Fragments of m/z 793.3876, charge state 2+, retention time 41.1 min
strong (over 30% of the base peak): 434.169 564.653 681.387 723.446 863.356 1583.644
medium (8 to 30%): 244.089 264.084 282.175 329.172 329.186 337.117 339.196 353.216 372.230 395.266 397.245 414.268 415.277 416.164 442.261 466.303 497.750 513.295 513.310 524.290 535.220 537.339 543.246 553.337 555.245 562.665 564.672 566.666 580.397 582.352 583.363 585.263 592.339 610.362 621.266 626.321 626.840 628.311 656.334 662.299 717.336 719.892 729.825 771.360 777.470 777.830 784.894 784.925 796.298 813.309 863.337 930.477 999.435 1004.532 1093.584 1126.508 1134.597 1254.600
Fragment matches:
m/z 337.117: y3 +TGC[+57.0215]
m/z 434.169: y4 +P
m/z 535.220: y5 +T
m/z 863.337: y8 +APC[+57.0215]
m/z 329.186: b4
m/z 442.261: b5 +L
m/z 610.362: b7 +PA
m/z 723.446: b8 +L
m/z 416.164: y4-H2O
m/z 1126.508: y11-H2O
m/z 592.339: b7-H2O
m/z 1134.597: b12-H2O
m/z 353.216: int. PALA
m/z 395.266: int. LPAL
Match: LASGLPALAPC[+57.0215]TPTGC[+57.0215] - probable
Modifications: carbamidomethylation on C11 and carbamidomethylation on C16; Formula: C67H112N18O22S2; Precursor error: -2.1 ppm; Intensity explained: 30%; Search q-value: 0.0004; Species: Caulobacter vibrioides; Observed mass: 1584.761 Da

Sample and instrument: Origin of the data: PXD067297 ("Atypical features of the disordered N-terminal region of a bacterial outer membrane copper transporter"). Taxonomy: Caulobacter vibrioides NA1000. Sample details: strain: NA1000; medium: PYE. The peptides result from digestion with trypsin. Which instrument? timsTOF Pro.